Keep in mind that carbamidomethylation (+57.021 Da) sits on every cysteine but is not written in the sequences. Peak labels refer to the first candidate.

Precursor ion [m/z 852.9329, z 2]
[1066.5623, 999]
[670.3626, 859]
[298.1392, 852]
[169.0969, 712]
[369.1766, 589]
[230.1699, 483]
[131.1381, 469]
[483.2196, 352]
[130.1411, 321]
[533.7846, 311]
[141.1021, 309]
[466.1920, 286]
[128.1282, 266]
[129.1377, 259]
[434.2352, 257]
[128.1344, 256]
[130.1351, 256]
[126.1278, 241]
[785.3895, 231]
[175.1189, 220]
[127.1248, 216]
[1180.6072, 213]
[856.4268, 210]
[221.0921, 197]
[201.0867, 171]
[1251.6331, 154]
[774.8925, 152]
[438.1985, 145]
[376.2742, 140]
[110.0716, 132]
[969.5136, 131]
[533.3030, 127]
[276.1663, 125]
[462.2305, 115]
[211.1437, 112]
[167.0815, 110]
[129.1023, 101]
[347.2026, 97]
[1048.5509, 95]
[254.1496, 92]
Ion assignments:
m/z 175.1189: y1
m/z 276.1663: y2
m/z 347.2026: y3
m/z 434.2352: y4
m/z 533.3030: y5
m/z 670.3626: y6
m/z 785.3895: y7
m/z 856.4268: y8
m/z 969.5136: y9
m/z 1066.5623: y10
m/z 533.7846: y10++
m/z 1180.6072: y11
m/z 1251.6331: y12
m/z 774.8925: y15++
m/z 254.1496: b2
m/z 1048.5509: y10-H2O
m/z 129.1023: a1
m/z 298.1392: int(PAE)
m/z 369.1766: int(PAEA)
m/z 483.2196: int(PAEAN)
m/z 110.0716: immonium H
Rank 1: (carb)-IPAEANPLADHVSATR (near certain, 99%)
Mods: carbamylation on the N-terminus
Formula: C72H117N23O25
Calculated monoisotopic mass: 1703.8591 Da
Backbone bonds with an ion: 14 of 15
Taxon: Homo sapiens
Neutral mass: 1703.851 Da

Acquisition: The sample was sourced from Homo sapiens. Sample details: strain: U1810; material: lung cancer cell line cells; time: 32 h after transfection; method: TMT-10plex, HiRIEF, Q Exactive. Protein cleavage by trypsin. MS2 fragmentation method: HCD.